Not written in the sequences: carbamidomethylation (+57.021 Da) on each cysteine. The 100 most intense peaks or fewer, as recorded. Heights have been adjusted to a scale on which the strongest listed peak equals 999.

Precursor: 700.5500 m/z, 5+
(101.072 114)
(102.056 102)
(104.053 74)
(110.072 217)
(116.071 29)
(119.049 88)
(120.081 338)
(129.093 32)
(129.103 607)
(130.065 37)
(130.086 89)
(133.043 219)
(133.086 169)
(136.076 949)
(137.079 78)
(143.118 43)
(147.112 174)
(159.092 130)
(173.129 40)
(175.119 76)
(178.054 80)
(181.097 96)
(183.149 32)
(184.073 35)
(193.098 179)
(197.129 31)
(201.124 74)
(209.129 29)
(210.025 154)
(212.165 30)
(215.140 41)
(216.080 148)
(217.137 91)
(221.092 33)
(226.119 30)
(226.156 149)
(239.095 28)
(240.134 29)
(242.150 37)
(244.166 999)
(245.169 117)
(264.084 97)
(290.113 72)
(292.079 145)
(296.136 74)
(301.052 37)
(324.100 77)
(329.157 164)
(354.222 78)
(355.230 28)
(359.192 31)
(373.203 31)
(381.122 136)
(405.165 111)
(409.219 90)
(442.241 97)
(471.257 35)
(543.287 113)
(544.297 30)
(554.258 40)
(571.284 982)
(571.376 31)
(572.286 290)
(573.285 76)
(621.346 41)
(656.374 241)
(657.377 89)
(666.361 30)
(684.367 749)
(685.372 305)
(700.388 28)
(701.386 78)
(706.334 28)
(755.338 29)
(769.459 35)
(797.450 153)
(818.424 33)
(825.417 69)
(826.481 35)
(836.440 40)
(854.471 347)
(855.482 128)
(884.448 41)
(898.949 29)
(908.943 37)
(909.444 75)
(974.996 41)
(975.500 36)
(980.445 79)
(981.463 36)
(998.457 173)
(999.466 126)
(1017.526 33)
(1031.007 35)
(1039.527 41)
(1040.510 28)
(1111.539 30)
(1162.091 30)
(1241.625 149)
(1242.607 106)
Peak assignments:
mz,ion
244.166,y2
571.284,b5
136.076,immonium Y
684.367,b6
129.103,y1-H2O
854.471,b8
685.372,b6 13C
572.286,b5 13C
656.374,a6
133.043,immonium C(cam)
110.072,immonium H
193.098,int(GY-CO)
147.112,y1
329.157,b3
797.450,b7
226.156,y2-H2O
1241.625,y10
292.079,int(CM)
381.122,int(GYC)
159.092,immonium W
855.482,b8 13C
245.169,y2 13C
543.287,a5
405.165,int(CMI)
102.056,immonium E
442.241,b4
264.084,int(CM-CO)
409.219,int(LTGH)
130.086,y1-NH3
657.377,a6 13C
137.079,immonium Y 13C
324.100,int(YC)
573.285,b5 13C2
104.053,immonium M
296.136,int(TGH)
825.417,y14^2
974.996,y16^2
215.140,int(LT)
1039.527,y17^2
554.258,b5-NH3
975.500,y16^2 13C
769.459,a7
471.257,int(DNLK)
1031.007,y17-NH3^2
826.481,a8
221.092,int(GY)
1017.526,b9
197.129,int(LT-H2O)
359.192,y3
666.361,b6-H2O
755.338,int(PWEDNL)
Proposed peptide: RGDLEILGYCMIQ[+0.9840]WLTGHLPWEDNLKDPK, 95%; or RGDLEILGYCMIQWLTGHLPWEDNLKDPK isolated at M+1, 5%
Modified residues: deamidation on Q13
Matched intensity: 74%
Bonds covered: 14 of 28
Precursor neutral mass: 3497.714 Da
Order not shown by the fragments: R1-D3, C10-I12, W14-L15, T16-L19, P20-K26

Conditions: The biological source of the sample is Homo sapiens. Sample details: material: peripheral blood mononuclear cells; treatment: untreated control; extract: nuclear proteins; method: Q Exactive LC-MS/MS. The sample was digested using trypsin. For these spectra the fragmentation method was HCD.